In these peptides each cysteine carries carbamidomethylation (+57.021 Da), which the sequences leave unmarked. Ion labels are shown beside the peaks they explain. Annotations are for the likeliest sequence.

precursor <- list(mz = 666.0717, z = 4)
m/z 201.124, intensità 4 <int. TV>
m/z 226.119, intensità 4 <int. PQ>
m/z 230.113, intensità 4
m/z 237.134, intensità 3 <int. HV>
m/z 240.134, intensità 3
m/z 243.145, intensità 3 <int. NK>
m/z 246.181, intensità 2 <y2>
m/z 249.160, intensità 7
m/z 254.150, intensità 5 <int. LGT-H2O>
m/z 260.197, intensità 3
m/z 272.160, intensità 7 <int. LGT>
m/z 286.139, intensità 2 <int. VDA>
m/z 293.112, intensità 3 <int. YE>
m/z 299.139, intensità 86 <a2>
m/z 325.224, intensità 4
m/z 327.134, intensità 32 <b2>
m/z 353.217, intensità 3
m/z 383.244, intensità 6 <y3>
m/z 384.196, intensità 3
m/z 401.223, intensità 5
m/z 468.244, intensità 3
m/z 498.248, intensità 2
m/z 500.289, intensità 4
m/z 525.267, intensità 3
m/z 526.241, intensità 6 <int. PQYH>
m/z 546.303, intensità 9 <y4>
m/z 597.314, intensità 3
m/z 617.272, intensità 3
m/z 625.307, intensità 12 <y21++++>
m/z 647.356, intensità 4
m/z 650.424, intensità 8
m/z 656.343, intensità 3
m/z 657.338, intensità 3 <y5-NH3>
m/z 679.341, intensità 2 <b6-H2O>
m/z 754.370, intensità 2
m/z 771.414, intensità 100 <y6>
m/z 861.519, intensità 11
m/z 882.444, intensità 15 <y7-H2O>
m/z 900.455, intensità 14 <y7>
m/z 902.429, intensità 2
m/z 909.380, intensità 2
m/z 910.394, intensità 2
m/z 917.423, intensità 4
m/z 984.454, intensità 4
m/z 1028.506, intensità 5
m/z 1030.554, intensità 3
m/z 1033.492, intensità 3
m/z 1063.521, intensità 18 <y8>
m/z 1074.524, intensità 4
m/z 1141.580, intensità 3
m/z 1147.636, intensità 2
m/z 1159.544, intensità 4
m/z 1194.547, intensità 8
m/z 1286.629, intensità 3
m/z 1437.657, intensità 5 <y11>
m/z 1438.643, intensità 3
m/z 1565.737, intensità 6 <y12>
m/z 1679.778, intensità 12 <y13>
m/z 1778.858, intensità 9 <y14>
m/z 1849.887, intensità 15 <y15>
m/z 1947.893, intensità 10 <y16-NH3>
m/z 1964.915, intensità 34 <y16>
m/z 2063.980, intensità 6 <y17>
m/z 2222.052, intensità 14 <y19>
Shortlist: {"YYLGTVDAVNKDQMYEPQYHVK": "99%"}
Molecular formula: C121H177N29O37S; Calculated monoisotopic mass: 2660.2581 Da; Share of listed intensity explained: 77%; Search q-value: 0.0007; Stretches of unproven order: G4-T5, D12-M14, P17-Q18, V21-K22

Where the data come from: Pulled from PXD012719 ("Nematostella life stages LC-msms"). This one is from Nematostella vectensis. Proteins were subjected to digestion with trypsin. Acquired on Q Exactive. Fragment peaks have been charge-reduced to 1+ wherever their charge could be determined.